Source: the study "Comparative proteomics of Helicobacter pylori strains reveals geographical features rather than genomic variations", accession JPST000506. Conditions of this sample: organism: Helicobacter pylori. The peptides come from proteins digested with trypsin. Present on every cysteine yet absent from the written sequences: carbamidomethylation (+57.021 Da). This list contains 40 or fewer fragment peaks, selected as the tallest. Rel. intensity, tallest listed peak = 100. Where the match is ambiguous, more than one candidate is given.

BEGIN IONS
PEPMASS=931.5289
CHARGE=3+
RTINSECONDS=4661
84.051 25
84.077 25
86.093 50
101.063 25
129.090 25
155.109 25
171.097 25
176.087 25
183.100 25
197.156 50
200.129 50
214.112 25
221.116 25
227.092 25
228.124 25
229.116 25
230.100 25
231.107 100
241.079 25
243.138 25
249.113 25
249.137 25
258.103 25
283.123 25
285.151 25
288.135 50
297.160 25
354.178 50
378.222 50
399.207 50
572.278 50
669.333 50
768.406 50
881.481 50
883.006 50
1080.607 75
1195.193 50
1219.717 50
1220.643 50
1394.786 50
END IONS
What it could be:
1. FTGVGGQGVLLAGEILAEAKIVSGGYGTK (uncertain)
Measured neutral mass: 2791.565 Da
Interpreted peaks: b3-H2O at 288.135, y7 at 669.333, y9 at 881.481, y11 at 1080.607